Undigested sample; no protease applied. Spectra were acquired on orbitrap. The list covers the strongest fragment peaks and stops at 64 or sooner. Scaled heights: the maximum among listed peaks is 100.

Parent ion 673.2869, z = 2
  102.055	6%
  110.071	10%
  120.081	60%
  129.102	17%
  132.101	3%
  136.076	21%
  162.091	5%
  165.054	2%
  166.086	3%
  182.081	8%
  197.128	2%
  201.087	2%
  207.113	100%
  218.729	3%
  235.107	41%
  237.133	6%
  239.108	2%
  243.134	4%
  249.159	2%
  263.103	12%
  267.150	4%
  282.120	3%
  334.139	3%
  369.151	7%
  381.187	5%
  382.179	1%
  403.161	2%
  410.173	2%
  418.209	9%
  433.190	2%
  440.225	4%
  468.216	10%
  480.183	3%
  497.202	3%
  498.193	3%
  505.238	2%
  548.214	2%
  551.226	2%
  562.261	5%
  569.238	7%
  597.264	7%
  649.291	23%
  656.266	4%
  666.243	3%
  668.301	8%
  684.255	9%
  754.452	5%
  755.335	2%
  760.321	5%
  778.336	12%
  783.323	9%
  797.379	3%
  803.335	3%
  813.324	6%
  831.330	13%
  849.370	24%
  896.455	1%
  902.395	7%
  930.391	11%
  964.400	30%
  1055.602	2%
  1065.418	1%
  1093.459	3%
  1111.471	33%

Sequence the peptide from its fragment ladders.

The precursor ion (m/z 673.2869, charge 2+) has a neutral mass of 1344.559 Da.

y ladder (C-terminus first), start = water + proton (19.018):
y1 182.081: +163.063 = Y
y3 418.209: +236.128 = tentatively H + V, order unknown
y4 505.238: +87.029 = S
y5 562.261: +57.023 = G
y6 649.291: +87.030 = S
y7 778.336: +129.045 = E
y8 849.370: +71.034 = A
y9 964.400: +115.030 = D
y10 1111.471: +147.071 = F
Delta mass, final y ion to intact peptide (MH+): 234.10 = tentatively A + Y, or F + S, or H + P, order unknown

The b ladder begins at 1.007 (a proton) and is read from the N-terminus:
b2 235.107: +234.100 = tentatively A + Y, or F + S, or H + P, order unknown
b3 382.179: +147.072 = F
b4 497.202: +115.023 = D
b? 1065.418: +568.216 = a stretch that the mass alone does not identify
The whole peptide (MH+ - H2O) lies 262.14 above the last b ion, matching tentatively V + Y, order unknown

The complement of y 418.209 lies 137.05 from b 1065.418: H
The complement of y 182.081 lies 99.07 from b 1065.418: V

That gives <gap 234.100>FDAESGSHVY; these steps do not settle the rest.

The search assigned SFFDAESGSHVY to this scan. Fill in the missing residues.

SF accounts for the 234.100 gap (calc. 234.100).
Calculated mass 1344.562 Da; observed 1344.559 Da.

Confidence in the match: very strong
Matched peaks: a2 at 207.113, imm F at 120.081, b2 at 235.107, y10 at 1111.471, y9 at 964.400, y8 at 849.370, y6 at 649.291, imm Y at 136.076, internal FD at 263.103, y7 at 778.336, imm H at 110.071, y3 at 418.209, y1 at 182.081, internal SGSH at 369.151, internal HV at 237.133, imm E at 102.055, internal GSHV at 381.187, y5 at 562.261, y7-H2O at 760.321, y10-H2O at 1093.459, internal FDA at 334.139, b4 at 497.202, internal GSH at 282.120, y4 at 505.238, internal AE at 201.087, internal FFD at 410.173, b10 at 1065.418, b3 at 382.179